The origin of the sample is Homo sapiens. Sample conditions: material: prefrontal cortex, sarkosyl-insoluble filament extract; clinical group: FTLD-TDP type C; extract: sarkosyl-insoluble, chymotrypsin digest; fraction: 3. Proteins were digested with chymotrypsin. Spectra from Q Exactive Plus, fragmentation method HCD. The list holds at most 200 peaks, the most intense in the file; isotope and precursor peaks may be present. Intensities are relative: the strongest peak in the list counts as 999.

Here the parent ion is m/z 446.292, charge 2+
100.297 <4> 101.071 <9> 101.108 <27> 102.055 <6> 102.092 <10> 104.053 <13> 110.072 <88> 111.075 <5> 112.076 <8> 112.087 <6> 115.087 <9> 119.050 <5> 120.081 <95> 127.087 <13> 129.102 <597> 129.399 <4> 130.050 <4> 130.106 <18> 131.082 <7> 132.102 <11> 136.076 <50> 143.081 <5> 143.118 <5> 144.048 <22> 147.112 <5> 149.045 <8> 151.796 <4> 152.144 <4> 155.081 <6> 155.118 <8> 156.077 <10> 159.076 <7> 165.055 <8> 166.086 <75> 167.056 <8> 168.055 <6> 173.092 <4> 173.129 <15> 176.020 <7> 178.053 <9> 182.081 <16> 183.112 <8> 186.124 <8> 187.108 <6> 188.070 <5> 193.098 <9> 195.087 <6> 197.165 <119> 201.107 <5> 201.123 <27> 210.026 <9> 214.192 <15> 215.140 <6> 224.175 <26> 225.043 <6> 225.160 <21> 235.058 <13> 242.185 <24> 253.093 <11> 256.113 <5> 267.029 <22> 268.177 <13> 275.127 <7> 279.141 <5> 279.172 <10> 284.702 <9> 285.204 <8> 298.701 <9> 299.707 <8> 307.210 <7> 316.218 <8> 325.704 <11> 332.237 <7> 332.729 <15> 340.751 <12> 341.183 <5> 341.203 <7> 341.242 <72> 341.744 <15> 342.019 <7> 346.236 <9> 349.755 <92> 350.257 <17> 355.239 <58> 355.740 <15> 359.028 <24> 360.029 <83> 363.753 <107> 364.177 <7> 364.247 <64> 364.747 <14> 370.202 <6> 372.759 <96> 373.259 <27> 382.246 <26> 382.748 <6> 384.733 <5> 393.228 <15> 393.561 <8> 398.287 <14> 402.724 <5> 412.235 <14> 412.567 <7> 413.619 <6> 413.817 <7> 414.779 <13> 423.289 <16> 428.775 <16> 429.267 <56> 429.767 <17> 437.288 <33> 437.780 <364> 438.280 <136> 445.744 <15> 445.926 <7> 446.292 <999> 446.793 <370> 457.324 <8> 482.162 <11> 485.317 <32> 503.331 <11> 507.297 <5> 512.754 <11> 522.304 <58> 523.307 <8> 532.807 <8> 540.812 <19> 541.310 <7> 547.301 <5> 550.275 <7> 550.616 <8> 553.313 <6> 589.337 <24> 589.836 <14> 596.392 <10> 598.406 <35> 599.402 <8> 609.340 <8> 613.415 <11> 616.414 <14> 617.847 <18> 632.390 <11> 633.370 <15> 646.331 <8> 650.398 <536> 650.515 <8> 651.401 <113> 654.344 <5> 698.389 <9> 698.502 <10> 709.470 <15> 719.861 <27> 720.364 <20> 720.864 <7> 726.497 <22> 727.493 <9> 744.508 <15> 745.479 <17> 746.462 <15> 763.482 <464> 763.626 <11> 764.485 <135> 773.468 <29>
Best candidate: KIKRSLF
Confidence: 99%
Other contenders: -
Mods: none
Formula: C42H74N12O9
Backbone bonds with an ion: 5 of 6
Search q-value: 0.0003
Neutral mass: 890.569 Da
Order taken from the database: R4-S5
Explained peaks:
166.086  y1
279.172  y2
522.304  y4
650.398  y5
325.704  y5^2
763.482  y6
382.246  y6^2
242.185  b2
613.415  b5
307.210  b5^2
726.497  b6
363.753  b6^2
632.390  y5-H2O
633.370  y5-NH3
745.479  y6-H2O
746.462  y6-NH3
224.175  b2-H2O
225.160  b2-NH3
596.392  b5-NH3
298.701  b5-NH3^2
709.470  b6-NH3
355.239  b6-NH3^2
101.108  a1
214.192  a2
698.502  a6
437.288  precursor-H2O^2
437.780  precursor-NH3^2
446.292  precursor^2
173.129  internal SL-CO
183.112  internal SL-H2O
201.123  internal SL
285.204  internal KR
398.287  internal IKR
485.317  internal IKRS
112.087  imm R-NH3
120.081  imm F
355.740  b6-NH3^2 isotope
382.748  y6^2 isotope
438.280  precursor-NH3^2 isotope
446.793  precursor^2 isotope
523.307  y4 isotope
651.401  y5 isotope
764.485  y6 isotope